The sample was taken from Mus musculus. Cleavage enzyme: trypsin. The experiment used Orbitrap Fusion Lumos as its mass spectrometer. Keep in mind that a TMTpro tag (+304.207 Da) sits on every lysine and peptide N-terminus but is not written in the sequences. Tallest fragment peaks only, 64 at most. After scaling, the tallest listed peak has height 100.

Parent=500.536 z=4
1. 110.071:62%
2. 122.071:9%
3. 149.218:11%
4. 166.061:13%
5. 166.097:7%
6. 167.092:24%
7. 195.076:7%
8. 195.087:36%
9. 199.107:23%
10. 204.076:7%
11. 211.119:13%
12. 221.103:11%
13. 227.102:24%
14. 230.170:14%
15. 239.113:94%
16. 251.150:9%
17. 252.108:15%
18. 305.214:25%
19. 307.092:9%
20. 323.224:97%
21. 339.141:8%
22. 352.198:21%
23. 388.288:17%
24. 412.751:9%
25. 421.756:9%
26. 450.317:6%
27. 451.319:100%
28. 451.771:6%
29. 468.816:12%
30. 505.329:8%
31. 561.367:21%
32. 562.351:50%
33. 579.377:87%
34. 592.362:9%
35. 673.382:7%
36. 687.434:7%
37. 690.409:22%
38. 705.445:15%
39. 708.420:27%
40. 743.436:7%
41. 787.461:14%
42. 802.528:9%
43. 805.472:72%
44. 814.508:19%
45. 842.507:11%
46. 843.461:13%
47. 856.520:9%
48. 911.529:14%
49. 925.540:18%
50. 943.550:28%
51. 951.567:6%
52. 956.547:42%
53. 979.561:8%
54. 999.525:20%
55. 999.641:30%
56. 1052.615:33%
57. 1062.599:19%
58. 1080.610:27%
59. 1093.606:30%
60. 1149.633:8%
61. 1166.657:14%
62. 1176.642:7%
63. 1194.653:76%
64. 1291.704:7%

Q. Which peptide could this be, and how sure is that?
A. THLSLSHNPEQK
Confidence in the match: very high

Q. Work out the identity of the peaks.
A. 110.07: immonium H | 199.11: internal PE-28 | 227.10: internal PE | 251.15: internal HL | 252.11: internal HN | 305.21: tag ion | 339.14: internal SHN | 451.32: y1 | 561.37: y2-18 | 562.35: y2-17 | 579.38: y2 | 690.41: y3-18 | 708.42: y3 | 743.44: b4 | 787.46: y4-18 | 805.47: y4 | 856.52: b5 | 925.54: b6-18 | 943.55: b6 | 1052.62: a7 | 1062.60: b7-18 | 1080.61: b7 | 1166.66: a8 | 1176.64: b8-18 | 1194.65: b8 | 1291.70: b9

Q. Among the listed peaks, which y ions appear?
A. y1, y2, y3 and y4.

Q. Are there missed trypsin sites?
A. Zero missed sites.

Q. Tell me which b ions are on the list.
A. b4, b5, b6, b7, b8 and b9.